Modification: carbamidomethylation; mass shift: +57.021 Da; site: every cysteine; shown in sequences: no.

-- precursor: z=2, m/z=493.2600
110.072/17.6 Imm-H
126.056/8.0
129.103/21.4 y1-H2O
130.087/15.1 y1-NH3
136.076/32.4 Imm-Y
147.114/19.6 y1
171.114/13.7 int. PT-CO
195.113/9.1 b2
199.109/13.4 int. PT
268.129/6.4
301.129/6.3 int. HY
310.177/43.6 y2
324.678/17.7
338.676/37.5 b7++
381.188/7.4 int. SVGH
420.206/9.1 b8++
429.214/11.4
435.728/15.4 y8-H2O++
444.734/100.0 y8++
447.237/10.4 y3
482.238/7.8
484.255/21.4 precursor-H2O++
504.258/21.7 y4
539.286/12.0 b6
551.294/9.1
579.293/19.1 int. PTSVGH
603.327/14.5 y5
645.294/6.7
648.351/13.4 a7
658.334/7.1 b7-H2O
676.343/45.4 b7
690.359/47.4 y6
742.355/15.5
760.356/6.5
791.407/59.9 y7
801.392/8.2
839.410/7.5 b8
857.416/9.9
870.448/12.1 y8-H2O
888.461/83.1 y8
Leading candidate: PPTSVGHYK
Confidence in the match: confident
Competing matches: nothing close
Mods: none
Elemental formula: C45H68N12O13
Explained intensity: 87%
Bonds covered: 8 of 8
Protein match: Beta-1,4-galactosyltransferase 3 (B4GALT3, O60512)
Taxon: Homo sapiens
Precursor neutral mass: 984.505 Da
Stretches of unproven order: none

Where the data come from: Organism of origin: Homo sapiens. Digest: trypsin. Note that fragmentation was by HCD.